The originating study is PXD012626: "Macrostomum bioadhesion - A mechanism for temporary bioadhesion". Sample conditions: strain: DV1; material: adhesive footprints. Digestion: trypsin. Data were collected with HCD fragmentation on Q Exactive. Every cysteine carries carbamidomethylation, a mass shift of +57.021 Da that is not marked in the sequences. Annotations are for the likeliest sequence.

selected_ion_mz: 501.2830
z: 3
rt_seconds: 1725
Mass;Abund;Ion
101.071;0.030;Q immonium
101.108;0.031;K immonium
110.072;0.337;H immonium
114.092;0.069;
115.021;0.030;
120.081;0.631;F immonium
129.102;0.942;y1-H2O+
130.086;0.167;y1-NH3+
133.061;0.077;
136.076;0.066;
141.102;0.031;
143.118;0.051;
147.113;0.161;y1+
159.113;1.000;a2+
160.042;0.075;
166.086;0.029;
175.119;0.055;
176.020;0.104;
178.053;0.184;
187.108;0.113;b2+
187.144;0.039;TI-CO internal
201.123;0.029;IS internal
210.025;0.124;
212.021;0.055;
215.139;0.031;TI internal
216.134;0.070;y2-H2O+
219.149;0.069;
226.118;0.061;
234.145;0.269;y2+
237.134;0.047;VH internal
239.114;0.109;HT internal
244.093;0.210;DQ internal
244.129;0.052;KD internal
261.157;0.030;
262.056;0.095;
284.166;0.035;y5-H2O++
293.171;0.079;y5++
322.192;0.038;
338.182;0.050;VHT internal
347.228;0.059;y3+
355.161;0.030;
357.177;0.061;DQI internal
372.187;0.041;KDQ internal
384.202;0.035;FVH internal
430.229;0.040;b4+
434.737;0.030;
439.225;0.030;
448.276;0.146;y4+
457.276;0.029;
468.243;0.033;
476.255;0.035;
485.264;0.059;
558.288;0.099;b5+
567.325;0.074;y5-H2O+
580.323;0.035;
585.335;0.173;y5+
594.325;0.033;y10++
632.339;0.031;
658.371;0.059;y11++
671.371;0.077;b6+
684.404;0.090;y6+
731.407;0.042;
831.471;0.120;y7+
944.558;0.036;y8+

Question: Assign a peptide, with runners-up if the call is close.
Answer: SVKDQIFVHTISK
Chance of being right: 0.99
Alternatives: -

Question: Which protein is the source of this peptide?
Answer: VWFD domain-containing protein (A0A1I8GGF5), residues 3797 to 3809; the same sequence is also encoded elsewhere (other genes: 2).

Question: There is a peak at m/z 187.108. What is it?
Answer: The signal at m/z 187.108 is annotated b2+: the first 2 residues (SV), charge 1+.

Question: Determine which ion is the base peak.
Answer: The ion at m/z 159.113 is a2+, corresponding to the first 2 residues (SV), charge 1+, minus CO.

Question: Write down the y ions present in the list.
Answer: y1, y2, y3, y4, y5, y6, y7, y8, y10 and y11.